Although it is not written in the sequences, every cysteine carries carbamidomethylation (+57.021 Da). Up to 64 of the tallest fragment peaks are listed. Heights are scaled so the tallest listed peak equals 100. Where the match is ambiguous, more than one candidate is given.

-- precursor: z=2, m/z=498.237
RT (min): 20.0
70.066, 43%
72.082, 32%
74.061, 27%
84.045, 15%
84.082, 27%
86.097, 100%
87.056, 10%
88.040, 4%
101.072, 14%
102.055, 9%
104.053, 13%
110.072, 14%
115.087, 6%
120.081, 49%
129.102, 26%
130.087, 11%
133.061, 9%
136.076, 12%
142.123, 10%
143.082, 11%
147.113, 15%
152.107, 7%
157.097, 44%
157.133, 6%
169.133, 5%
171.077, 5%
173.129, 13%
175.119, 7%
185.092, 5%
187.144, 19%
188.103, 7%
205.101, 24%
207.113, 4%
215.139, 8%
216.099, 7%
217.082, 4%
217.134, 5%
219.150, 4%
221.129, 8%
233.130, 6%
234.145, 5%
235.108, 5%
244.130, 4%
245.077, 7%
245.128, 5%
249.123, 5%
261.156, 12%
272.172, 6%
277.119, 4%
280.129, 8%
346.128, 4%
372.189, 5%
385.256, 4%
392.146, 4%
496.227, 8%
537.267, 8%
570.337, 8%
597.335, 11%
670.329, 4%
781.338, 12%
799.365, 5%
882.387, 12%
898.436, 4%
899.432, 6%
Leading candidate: LTDEFENK - firm, 99%
Modifications: none | Chemical formula: C43H66N10O17 | Calculated monoisotopic mass: 994.4607 Da | Matched intensity: 47% | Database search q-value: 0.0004 | Stretches of unproven order: D3-E4, F5-E6
Assigned peaks:
* 147.113 = y1 +K
* 261.156 = y2 +N
* 537.267 = y4 +FE
* 781.338 = y6 +DE
* 882.387 = y7 +T
* 215.139 = b2 +LT
* 129.102 = y1-H2O
* 130.087 = y1-NH3
* 244.130 = y2-NH3
* 372.189 = y3-H2O
* 187.144 = a2
* 392.146 = internal DEF
* 74.061 = imm T
* 84.045 = imm E-H2O
* 84.082 = imm K-NH3
* 86.097 = imm L/I
* 87.056 = imm N
* 88.040 = imm D
* 102.055 = imm E
* 120.081 = imm F

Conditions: The peptides come from proteins digested with trypsin. Peptide fragmentation: HCD.